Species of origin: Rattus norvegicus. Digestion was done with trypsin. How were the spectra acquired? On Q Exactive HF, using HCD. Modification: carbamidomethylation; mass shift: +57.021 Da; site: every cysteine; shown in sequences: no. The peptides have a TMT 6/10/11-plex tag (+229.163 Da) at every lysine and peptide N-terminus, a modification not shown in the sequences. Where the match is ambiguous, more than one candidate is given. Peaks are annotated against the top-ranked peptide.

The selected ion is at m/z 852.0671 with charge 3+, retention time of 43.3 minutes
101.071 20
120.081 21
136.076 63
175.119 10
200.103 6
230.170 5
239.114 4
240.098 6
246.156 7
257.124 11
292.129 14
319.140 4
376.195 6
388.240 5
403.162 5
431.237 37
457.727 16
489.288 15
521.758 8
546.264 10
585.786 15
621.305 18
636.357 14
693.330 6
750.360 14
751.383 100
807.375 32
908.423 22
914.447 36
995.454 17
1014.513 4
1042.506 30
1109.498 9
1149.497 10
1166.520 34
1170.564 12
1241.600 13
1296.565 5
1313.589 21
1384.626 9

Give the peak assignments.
{"imm Q": 101.071, "imm F": 120.081, "imm Y": 136.076, "y(1)": 175.119, "internal QA": 200.103, "tag ion": 230.170, "y(2)": 246.156, "internal QQ": 257.124, "internal YQ": 292.129, "internal FGN": 319.140, "b(2)": 388.240, "y(4)": 431.237, "b(3)": 489.288, "y(5)": 546.264, "b(4)": 636.357, "y(6)": 693.330, "y(7)": 750.360, "b(5)": 751.383, "y(8)": 807.375, "y(9)": 908.423, "b(6)": 914.447, "y(10)": 995.454, "a(7)": 1014.513, "b(7)": 1042.506, "y(11)": 1109.498, "y(12)-NH3": 1149.497, "y(12)": 1166.520, "b(8)": 1170.564, "b(9)": 1241.600, "y(13)-NH3": 1296.565, "y(13)": 1313.589, "y(14)": 1384.626}

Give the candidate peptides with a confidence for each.
1. SATFDYQQAFGNSTGGFDGQAR [confident]

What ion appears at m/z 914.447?
The signal at m/z 914.447 is annotated b(6): the first 6 residues (SATFDY), charge 1+.

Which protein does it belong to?
RNA-binding protein 14 (Rbm14, M0R9Q1), residues 182 to 203.